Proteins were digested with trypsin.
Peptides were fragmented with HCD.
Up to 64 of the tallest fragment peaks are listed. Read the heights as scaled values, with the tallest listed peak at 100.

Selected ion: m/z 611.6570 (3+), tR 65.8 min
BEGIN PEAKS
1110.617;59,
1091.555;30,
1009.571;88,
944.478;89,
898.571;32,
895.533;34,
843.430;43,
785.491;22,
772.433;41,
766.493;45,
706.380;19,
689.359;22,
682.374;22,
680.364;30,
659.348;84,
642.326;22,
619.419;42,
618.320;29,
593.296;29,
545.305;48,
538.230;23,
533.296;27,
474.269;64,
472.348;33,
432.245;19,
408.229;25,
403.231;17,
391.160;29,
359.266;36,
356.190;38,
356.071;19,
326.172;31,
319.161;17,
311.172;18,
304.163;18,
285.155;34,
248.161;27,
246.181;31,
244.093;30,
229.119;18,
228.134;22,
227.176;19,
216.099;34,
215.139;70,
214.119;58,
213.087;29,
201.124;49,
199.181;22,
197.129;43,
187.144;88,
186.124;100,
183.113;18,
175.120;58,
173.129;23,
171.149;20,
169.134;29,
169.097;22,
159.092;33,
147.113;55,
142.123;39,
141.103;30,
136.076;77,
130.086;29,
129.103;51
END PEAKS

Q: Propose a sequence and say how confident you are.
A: NVAALTATFGDLNAAVER
Match probability: 0.99
Also possible: nothing close

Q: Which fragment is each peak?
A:
y1	175.120
a2	186.124
b2	214.119
b3	285.155
y2	304.163
b4	356.190
y3	403.231
y4	474.269
y5	545.305
y6-NH3	642.326
y6	659.348
y7	772.433
y9	944.478
y10	1091.555